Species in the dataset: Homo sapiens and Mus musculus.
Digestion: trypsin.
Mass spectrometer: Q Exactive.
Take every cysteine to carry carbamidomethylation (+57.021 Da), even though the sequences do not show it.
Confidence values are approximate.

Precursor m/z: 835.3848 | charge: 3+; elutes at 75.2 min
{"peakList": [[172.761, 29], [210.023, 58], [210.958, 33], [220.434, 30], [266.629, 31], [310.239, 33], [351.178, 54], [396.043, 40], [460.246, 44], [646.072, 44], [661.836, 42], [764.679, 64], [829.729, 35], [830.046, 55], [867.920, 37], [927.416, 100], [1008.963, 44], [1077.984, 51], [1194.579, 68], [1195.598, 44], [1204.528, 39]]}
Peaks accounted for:
y9	1194.58
y10++ +K	661.84
y15++	927.42
y16++ +Y	1008.96
b4	351.18
Suggested sequence: AAAHHYGAQCDKPNKEFMLCR
Match probability: 0.90
Calculated mass: 2503.1307 Da; Explained intensity: 32%; Bonds covered: 5 of 20; Protein's organism: Homo sapiens; Observed mass: 2503.133 Da